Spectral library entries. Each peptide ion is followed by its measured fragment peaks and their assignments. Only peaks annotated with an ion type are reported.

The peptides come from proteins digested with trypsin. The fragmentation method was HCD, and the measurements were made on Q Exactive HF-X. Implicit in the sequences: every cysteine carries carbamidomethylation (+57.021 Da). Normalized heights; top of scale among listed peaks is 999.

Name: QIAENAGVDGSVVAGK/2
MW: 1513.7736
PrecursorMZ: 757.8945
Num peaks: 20
129.103 863 y(1)-H2O
130.087 193 y(1)-NH3
147.113 454 y(1)
201.087 248 AE internal
204.135 321 y(2)
214.155 999 a(2)
242.150 415 b(2)
243.109 192 NAG internal
275.172 635 y(3)
296.160 215 b(3)-NH3
315.131 187 AEN internal
374.241 292 y(4)
610.284 281 b(6)-NH3
617.365 240 y(7)
732.397 355 y(8)
748.890 541 precursor-H2O 2+
888.481 539 y(10)
959.520 279 y(11)
1073.566 238 y(12)
1273.641 414 y(14)
Estimated probability: 99%